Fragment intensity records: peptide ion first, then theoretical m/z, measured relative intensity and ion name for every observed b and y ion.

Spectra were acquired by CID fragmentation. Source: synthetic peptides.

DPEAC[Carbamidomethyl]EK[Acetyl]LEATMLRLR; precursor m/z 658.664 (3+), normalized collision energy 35
> 213.087[4%] b2
> 342.130[12%] b3
> 344.718[1%] y5^2+
> 395.242[3%] y6^2+
> 413.167[8%] b4
> 430.760[8%] y7^2+
> 495.282[10%] y8^2+
> 551.824[14%] y9^2+
> 573.197[4%] b5
> 593.258[1%] b10^2+
> 636.876[18%] y10^2+
> 643.782[2%] b11^2+
> 701.398[29%] y11^2+
> 702.240[4%] b6
> 781.413[90%] y12^2+
> 816.932[100%] y13^2+
> 872.345[20%] b7
> 881.453[42%] y14^2+
> 985.430[1%] b8

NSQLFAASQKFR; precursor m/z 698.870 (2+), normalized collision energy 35
> 322.187[4%] y2
> 330.141[29%] b3
> 404.227[2%] y7^2+
> 443.225[24%] b4
> 450.282[14%] y3
> 477.761[6%] y8^2+
> 534.303[10%] y9^2+
> 538.280[2%] b10^2+
> 578.341[16%] y4
> 590.293[17%] b5
> 598.333[27%] y10^2+
> 611.814[3%] b11^2+
> 641.849[29%] y11^2+
> 661.330[13%] b6
> 665.373[51%] y5
> 732.367[5%] b7
> 736.410[53%] y6
> 807.447[75%] y7
> 819.400[3%] b8
> 947.458[1%] b9
> 954.516[100%] y8
> 1067.600[32%] y9
> 1195.658[4%] y10

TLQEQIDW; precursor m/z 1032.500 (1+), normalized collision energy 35
> 343.198[3%] b3
> 433.208[1%] y3
> 472.240[9%] b4
> 561.267[6%] y4
> 600.299[28%] b5
> 690.309[7%] y5
> 713.383[96%] b6
> 818.368[20%] y6
> 828.410[100%] b7

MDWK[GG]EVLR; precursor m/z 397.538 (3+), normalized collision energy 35
> 175.119[16%] y1
> 194.139[8%] y3^2+
> 247.075[26%] b2
> 258.661[3%] y4^2+
> 288.203[85%] y2
> 338.150[87%] b4^2+
> 379.730[44%] y5^2+
> 387.271[88%] y3
> 402.671[1%] b5^2+
> 433.154[12%] b3
> 452.205[35%] b6^2+
> 472.769[75%] y6^2+
> 508.747[4%] b7^2+
> 516.314[100%] y4
> 530.283[95%] y7^2+
> 675.292[7%] b4
> 758.452[4%] y5
> 804.334[8%] b5

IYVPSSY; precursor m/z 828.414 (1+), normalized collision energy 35
> 269.113[3%] y2
> 356.145[1%] y3
> 453.198[100%] y4
> 552.266[10%] y5
> 560.308[1%] b5
> 647.340[10%] b6
> 715.330[2%] y6

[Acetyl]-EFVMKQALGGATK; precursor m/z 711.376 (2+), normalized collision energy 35
> 248.160[4%] y2
> 319.198[31%] y3
> 373.214[1%] y8^2+
> 376.219[4%] y4
> 418.197[32%] b3
> 433.241[20%] y5
> 437.261[5%] y9^2+
> 438.718[2%] b7^2+
> 495.260[3%] b8^2+
> 502.781[14%] y10^2+
> 523.771[5%] b9^2+
> 546.325[13%] y6
> 549.238[8%] b4
> 552.281[17%] b10^2+
> 617.362[29%] y7
> 625.850[100%] y12^2+
> 638.324[4%] b12^2+
> 677.333[12%] b5
> 745.420[33%] y8
> 805.391[9%] b6
> 873.515[43%] y9
> 876.428[11%] b7
> 989.512[4%] b8
> 1004.556[41%] y10
> 1046.534[2%] b9
> 1103.624[8%] y11
> 1174.593[2%] b11
> 1250.693[1%] y12
> 1275.640[5%] b12

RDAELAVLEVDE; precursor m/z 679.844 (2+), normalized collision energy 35
> 263.087[19%] y2
> 272.135[1%] b2
> 328.672[2%] b6^2+
> 343.172[4%] b3
> 362.156[13%] y3
> 378.206[2%] b7^2+
> 434.748[10%] b8^2+
> 472.215[9%] b4
> 491.198[36%] y4
> 499.269[36%] b9^2+
> 548.803[44%] b10^2+
> 585.299[18%] b5
> 604.282[62%] y5
> 606.317[59%] b11^2+
> 656.336[36%] b6
> 703.351[14%] y6
> 755.405[88%] b7
> 774.388[10%] y7
> 868.489[100%] b8
> 887.472[8%] y8
> 997.531[45%] b9
> 1016.515[3%] y9
> 1087.552[2%] y10
> 1096.600[40%] b10
> 1211.627[12%] b11

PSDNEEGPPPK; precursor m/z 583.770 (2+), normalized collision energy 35
> 185.092[9%] b2
> 244.166[28%] y2
> 300.119[17%] b3
> 312.671[1%] y6^2+
> 341.218[36%] y3
> 414.162[20%] b4
> 434.214[1%] y8^2+
> 438.271[43%] y4
> 491.727[4%] y9^2+
> 495.293[84%] y5
> 535.243[8%] y10^2+
> 543.205[26%] b5
> 624.335[54%] y6
> 672.247[28%] b6
> 729.269[11%] b7
> 753.378[29%] y7
> 826.321[10%] b8
> 867.421[43%] y8
> 923.374[9%] b9
> 982.448[100%] y9
> 1020.427[2%] b10
> 1069.480[90%] y10

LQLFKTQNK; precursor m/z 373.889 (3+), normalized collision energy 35
> 131.081[5%] y2^2+
> 147.113[9%] y1
> 242.150[23%] b2
> 245.635[1%] y4^2+
> 261.156[44%] y2
> 309.682[3%] y5^2+
> 315.702[2%] b5^2+
> 355.234[19%] b3
> 366.226[2%] b6^2+
> 383.216[7%] y6^2+
> 389.214[7%] y3
> 430.255[6%] b7^2+
> 439.758[100%] y7^2+
> 487.277[8%] b8^2+
> 490.262[2%] y4
> 502.302[18%] b4
> 503.788[55%] y8^2+
> 618.357[4%] y5

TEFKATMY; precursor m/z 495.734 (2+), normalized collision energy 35
> 182.081[29%] y1
> 231.098[36%] b2
> 253.634[1%] b4^2+
> 313.122[8%] y2
> 339.676[3%] b6^2+
> 378.166[5%] b3
> 380.689[1%] y6^2+
> 405.197[33%] b7^2+
> 414.169[12%] y3
> 485.206[1%] y4
> 506.261[1%] b4
> 577.298[3%] b5
> 613.301[6%] y5
> 678.346[10%] b6
> 760.370[100%] y6
> 809.386[51%] b7
> 889.412[1%] y7

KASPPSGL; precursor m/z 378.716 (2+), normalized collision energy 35
> 132.102[10%] y1
> 189.123[25%] y2
> 200.139[53%] b2
> 241.142[1%] b5^2+
> 276.155[6%] y3
> 284.658[2%] b6^2+
> 287.171[84%] b3
> 313.169[8%] b7^2+
> 373.208[5%] y4
> 470.261[100%] y5
> 481.277[7%] b5
> 557.293[26%] y6
> 568.309[33%] b6
> 625.330[44%] b7
> 628.330[2%] y7

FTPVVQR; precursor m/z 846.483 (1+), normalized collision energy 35
> 249.123[2%] b2
> 303.178[16%] y2
> 346.176[5%] b3
> 402.246[14%] y3
> 445.245[22%] b4
> 501.314[9%] y4
> 544.313[25%] b5
> 598.367[100%] y5
> 672.372[20%] b6
> 699.415[11%] y6

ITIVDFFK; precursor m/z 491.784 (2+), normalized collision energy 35
> 215.139[30%] b2
> 294.181[1%] y2
> 328.223[4%] b3
> 384.718[10%] y6^2+
> 427.292[5%] b4
> 435.242[6%] y7^2+
> 441.250[8%] y3
> 542.318[2%] b5
> 556.277[10%] y4
> 655.345[30%] y5
> 689.387[1%] b6
> 768.429[100%] y6
> 836.455[2%] b7
> 869.477[15%] y7

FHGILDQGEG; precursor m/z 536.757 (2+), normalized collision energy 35
> 205.082[3%] y2
> 262.103[5%] y3
> 285.135[3%] b2
> 342.156[2%] b3
> 390.162[12%] y4
> 406.208[4%] b7^2+
> 434.719[8%] b8^2+
> 455.240[11%] b4
> 463.222[6%] y9^2+
> 499.241[100%] b9^2+
> 505.189[19%] y5
> 568.324[29%] b5
> 618.273[9%] y6
> 683.351[23%] b6
> 731.357[1%] y7
> 788.378[3%] y8
> 811.410[31%] b7
> 868.431[16%] b8